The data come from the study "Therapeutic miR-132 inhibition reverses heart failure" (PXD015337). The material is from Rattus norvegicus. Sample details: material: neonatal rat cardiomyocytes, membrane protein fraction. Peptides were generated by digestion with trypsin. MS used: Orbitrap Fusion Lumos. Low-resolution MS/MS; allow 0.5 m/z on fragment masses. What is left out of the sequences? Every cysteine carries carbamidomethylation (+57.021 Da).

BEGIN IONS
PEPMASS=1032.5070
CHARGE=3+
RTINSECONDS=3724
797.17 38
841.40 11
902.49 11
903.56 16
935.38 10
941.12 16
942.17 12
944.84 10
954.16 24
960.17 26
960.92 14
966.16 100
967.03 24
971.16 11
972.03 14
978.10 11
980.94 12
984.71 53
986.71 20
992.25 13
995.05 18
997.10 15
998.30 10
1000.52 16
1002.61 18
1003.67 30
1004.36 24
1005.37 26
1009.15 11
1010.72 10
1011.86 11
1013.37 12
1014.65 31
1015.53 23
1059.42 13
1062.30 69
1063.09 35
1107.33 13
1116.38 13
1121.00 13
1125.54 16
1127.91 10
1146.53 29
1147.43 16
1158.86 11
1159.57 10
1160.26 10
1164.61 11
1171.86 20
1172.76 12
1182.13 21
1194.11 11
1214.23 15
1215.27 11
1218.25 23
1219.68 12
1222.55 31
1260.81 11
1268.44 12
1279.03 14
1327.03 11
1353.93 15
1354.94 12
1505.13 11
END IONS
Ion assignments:
y9 1062.30
y20 2+ 1121.00
y21 2+ +T 1171.86
y22 2+ +T 1222.55
y26 3+ 966.16
b17 2+ 903.56
b23 2+ 1268.44
b11 or b21 2+ 1146.53
Plausible peptides:
#1 LSPELLTTGSFETKDVSDIEEDKDGIEK (prob. 90%)
PTMs: none; Elemental formula: C133H215N31O53; Mass error: -2.9 ppm; Share of listed intensity explained: 24%; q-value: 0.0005; Source protein: Hexokinase-2 (Hk2, P27881); Species: Rattus norvegicus; Measured neutral mass: 3094.499 Da; Order taken from the database: L1-S2, P3-L6, G9-S17, D18-I19, E20-K23, D24-K28